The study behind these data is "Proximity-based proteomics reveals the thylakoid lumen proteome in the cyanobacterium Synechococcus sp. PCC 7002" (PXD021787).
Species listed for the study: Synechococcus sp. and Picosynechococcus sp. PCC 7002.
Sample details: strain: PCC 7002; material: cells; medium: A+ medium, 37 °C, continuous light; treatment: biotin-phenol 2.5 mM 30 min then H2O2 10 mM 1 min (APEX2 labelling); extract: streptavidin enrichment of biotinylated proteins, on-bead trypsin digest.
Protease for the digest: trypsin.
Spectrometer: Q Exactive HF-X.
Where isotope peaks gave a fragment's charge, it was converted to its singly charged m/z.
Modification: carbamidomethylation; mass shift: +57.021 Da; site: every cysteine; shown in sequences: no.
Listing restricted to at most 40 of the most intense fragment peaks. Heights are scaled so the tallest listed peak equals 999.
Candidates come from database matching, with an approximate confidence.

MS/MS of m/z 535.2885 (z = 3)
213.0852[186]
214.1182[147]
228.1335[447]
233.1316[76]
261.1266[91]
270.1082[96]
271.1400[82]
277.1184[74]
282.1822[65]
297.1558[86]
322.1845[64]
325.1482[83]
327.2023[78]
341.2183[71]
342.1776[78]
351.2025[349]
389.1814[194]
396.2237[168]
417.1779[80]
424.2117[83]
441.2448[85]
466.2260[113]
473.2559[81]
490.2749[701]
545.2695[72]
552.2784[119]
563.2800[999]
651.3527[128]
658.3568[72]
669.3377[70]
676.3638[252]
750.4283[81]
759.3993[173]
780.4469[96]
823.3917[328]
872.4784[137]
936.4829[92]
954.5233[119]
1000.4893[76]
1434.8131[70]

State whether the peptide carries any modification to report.
Yes, modified as follows: oxidation on M10.

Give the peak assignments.
  351.2025 y3 +GFK
  466.2260 y4 +D
  563.2800 y5 +P
  676.3638 y6 +L
  823.3917 y7 +M(+15.99)
  936.4829 y8 +L
  228.1335 b3 +GGL
  342.1776 b4 +N
  441.2448 b5 +V
  545.2695 y5-H2O
  658.3568 y6-H2O
  759.3993 y7-CH4SO
  325.1482 b4-NH3
  552.2784 b7-NH3
  213.0852 int PD
  214.1182 int NV
  233.1316 int LM(+15.99)-CO
  261.1266 int LM(+15.99)
  270.1082 int PDG
  271.1400 int NVG
  327.2023 int LNV
  341.2183 int GAVL
  417.1779 int PDGF

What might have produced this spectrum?
GGLNVGAVLM(+15.99)LPDGFK
Confidence: secure, 99%
Alternatives: none close

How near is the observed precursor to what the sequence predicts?
The error is -0.2 ppm, given a calculated m/z of 535.2886.

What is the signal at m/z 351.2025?
You are looking at y3 at m/z 351.2025, which corresponds to the last 3 residues (GFK), charge 1+.

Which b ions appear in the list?
b3, b4 and b5.